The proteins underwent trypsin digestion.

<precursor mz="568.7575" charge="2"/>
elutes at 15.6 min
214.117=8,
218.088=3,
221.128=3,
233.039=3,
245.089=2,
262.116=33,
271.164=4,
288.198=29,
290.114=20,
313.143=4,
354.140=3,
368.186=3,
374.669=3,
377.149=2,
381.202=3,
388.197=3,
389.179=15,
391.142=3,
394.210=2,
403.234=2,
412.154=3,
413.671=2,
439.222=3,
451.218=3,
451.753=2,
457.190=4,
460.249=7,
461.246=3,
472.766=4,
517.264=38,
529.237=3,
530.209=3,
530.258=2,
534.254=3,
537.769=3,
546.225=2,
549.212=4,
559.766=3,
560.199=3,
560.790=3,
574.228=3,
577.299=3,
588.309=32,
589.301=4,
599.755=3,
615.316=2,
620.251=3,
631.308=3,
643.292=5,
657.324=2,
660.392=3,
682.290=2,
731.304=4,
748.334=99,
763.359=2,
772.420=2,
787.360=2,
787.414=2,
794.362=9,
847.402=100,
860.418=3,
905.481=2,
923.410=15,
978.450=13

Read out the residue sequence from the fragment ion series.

The precursor ion at m/z 568.7575 carries charge 2+, so its neutral mass is 1135.500 Da.

y series read C-terminus first; origin at water plus a proton (19.018):
y2 288.198: +269.180 = possibly L/I + R
y3 403.234: +115.036 = D
y4 460.249: +57.015 = G
y5 517.264: +57.015 = G
y6 588.309: +71.045 = A
y7 748.334: +160.025 = C(+57.02)
y8 847.402: +99.068 = V
y9 978.450: +131.048 = M
Last y ion to whole peptide (MH+): 158.06 = T with the terminal +57.02

b-ion ladder, read starting at the N-terminus, from a single proton (1.007):
b? 290.114: +289.107 = a stretch that the mass alone does not identify
b? 389.179: +99.065 = V
b? 549.212: +160.033 = C(+57.02)
b? 620.251: +71.039 = A

That gives [Carbamidomethyl]-TMVC[Carbamidomethyl]AGGD<gap 269.180>; these steps do not settle the rest.

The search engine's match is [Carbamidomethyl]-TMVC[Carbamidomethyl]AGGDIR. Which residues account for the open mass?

- IR: calculated 269.185, observed 269.180
Peptide mass: 1135.511 Da (calculated).

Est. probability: 85%
Annotated peaks:
288.20,y2
403.23,y3
460.25,y4
517.26,y5
588.31,y6
748.33,y7
374.67,y7(2+)
847.40,y8
978.45,y9
290.11,b2
389.18,b3
549.21,b4
620.25,b5
731.30,y7-NH3
262.12,a2
559.77,precursor-H2O(2+)
391.14,internal MVC[Carbamidomethyl]